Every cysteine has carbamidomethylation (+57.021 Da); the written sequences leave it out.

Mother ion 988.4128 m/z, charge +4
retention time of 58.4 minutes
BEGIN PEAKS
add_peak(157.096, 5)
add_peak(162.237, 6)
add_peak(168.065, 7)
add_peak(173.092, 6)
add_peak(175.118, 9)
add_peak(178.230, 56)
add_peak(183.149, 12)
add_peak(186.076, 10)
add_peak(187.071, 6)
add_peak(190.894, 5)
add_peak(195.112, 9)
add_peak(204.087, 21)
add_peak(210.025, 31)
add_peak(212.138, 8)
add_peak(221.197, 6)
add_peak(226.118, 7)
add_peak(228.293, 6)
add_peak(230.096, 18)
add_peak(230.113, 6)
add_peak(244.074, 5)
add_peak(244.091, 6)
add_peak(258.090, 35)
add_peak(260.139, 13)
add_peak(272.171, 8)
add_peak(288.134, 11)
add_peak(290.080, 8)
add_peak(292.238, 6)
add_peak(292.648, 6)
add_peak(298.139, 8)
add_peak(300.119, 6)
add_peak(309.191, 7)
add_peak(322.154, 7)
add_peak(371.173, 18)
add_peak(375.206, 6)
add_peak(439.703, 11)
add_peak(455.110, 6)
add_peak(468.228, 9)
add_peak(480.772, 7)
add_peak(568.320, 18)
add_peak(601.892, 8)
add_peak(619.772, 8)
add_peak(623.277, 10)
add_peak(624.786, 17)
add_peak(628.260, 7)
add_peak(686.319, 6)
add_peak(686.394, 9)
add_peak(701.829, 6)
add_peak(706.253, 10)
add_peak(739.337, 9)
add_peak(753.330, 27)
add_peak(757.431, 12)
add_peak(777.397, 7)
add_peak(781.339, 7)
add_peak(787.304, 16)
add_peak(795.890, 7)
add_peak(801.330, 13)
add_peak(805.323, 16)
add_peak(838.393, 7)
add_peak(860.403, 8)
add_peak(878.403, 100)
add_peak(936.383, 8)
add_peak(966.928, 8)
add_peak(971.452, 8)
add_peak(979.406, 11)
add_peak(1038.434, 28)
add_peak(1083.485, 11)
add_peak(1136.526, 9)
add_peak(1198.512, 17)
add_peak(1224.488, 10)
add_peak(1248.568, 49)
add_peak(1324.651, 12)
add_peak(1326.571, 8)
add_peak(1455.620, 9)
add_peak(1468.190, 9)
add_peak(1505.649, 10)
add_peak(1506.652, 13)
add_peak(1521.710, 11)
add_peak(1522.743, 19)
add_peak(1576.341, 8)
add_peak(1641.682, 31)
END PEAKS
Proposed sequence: TWECEVPSCPREEQVDQEGEPCPLCPGTCTTGGK, 90%
Mods: only the fixed ones
Mass error: -2.5 ppm
Intensity explained: 37%
Bond coverage: 9 of 33
Neutral mass: 3949.622 Da
Order not shown by the fragments: T1-W2, E3-E5, P7-E20, P21-C22, P23-L24, G27-T28, C29-K34
Fragment ions:
623.277,y6
781.339,y8
878.403,y9
439.703,y9++
1038.434,y10
1248.568,y12
624.786,y12++
1505.649,y14
753.330,y14++
288.134,b2
706.253,b5
805.323,b6
173.092,y4-NH3++
860.403,y9-H2O
787.304,b6-H2O
260.139,a2
371.173,int(CPL)
468.228,int(PCPL)
628.260,int(PCPLC)
1506.652,y14 isotope

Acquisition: Source organism: Magallana hongkongensis. Sample conditions: material: larval shell; time: larva. The digest was prepared with trypsin. Spectra were recorded on Orbitrap Fusion Lumos using HCD fragmentation.